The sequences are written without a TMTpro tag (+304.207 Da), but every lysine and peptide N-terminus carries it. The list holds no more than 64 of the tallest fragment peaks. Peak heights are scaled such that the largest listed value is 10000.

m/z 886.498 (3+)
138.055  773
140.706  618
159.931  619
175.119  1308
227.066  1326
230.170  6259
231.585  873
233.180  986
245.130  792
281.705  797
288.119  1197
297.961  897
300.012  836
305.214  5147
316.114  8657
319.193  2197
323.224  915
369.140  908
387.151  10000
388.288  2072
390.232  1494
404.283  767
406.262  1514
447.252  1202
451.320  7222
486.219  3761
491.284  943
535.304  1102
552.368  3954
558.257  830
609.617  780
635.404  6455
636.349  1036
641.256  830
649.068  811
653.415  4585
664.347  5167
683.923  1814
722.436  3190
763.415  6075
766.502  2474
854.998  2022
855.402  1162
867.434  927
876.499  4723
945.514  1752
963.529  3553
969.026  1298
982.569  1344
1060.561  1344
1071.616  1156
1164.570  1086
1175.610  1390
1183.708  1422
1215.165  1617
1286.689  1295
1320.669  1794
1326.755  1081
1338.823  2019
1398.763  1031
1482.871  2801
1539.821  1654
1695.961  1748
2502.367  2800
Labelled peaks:
451.320 → y1 +K
635.404 → y3 +PS
722.436 → y4 +S
1338.823 → y7 +PSK
1482.871 → y9 +GS
406.262 → b1 +T
535.304 → b2 +E
664.347 → b3 +E
763.415 → b4 +V
876.499 → b5 +L
963.529 → b6 +S
1175.610 → b8 +PD
945.514 → b6-H2O
636.349 → a3
305.214 → whole tag
Peptide call: TEEVLSPDGSPSKSPSK
Confidence: 0.99
Chemical formula: C97[13C]21H196N22[15N]6O39
Calculated monoisotopic mass: 2656.4741 Da
Intensity explained: 37%
Cleavages seen: 11 of 16
Source protein: Gamma-adducin (Add3, Q9QYB5)
Position in protein: 668-684
Taxon: Mus musculus
Precursor neutral mass: 2656.472 Da
Stretches of unproven order: P7-D8, G9-S10, P11-K13, P15-S16

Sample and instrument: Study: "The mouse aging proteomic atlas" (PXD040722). Sample source (organism): Mus musculus. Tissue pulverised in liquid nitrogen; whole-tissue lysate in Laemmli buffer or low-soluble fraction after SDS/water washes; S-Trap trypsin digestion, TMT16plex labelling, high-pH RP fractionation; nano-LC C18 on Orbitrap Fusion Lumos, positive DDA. Recorded for this sample: strain: C57BL/6J; genotype: wild type; mixed in run: ages 6, 15, 24 and 30 months. The digestion used trypsin. Recorded on Orbitrap Fusion Lumos.